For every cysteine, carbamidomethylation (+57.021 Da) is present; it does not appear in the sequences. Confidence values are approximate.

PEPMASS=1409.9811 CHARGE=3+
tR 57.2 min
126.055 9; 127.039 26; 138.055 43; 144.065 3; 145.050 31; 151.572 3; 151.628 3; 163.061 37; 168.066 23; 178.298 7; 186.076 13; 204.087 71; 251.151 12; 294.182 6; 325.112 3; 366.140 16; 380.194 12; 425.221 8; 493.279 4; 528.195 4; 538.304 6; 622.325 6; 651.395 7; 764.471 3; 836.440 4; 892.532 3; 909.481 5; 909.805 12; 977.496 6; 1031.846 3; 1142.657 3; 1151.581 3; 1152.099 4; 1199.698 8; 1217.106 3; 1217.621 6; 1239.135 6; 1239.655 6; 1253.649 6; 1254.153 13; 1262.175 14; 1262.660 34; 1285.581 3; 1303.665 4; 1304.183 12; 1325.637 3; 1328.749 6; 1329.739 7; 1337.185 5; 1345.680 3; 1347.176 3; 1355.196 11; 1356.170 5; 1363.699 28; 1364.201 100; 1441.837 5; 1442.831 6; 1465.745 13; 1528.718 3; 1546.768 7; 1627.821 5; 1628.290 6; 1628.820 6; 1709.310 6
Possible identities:
1) LHELEN[+1704.6347]CSVIEGHLQILLMFK [0.90]
Mods: an N-glycan of composition HexNAc6Hex3 on N6; Calculated monoisotopic mass: 4226.9372 Da; Precursor mass error: -3.7 ppm; Backbone bonds with an ion: 14 of 20; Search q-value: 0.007; Species: Homo sapiens; Order not shown by the fragments: L1-H2, N6-V9, H13-L14, F20-K21
Matched peaks:
* 138.055 = ox HexNAc fragment
* 144.065 = ox HexNAc fragment
* 168.066 = ox HexNAc-2H2O
* 186.076 = ox HexNAc-H2O
* 204.087 = ox HexNAc
* 251.151 = b2
* 294.182 = y2
* 366.140 = ox HexHexNAc
* 380.194 = b3
* 425.221 = y3
* 493.279 = b4
* 528.195 = ox Hex2HexNAc
* 538.304 = y4
* 622.325 = b5
* 651.395 = y5
* 764.471 = y6
* 892.532 = y7
* 909.481 = Y1+++
* 1142.657 = y9
* 1199.698 = y10
* 1262.175 = Y0++
* 1328.749 = y11
* 1363.699 = Y1++
* 1441.837 = y12
* 1442.831 = y12 M+1

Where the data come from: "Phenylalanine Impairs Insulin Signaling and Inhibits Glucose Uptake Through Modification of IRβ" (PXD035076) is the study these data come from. Source organism: Homo sapiens. Sample conditions: strain: HepG2; material: cells; genotype: ectopic expression of FLAG-tagged insulin receptor; extract: anti-FLAG immunoprecipitation of insulin receptor, on-bead trypsin digest. Proteolysis: trypsin. Which instrument and fragmentation? Orbitrap Fusion Lumos and HCD.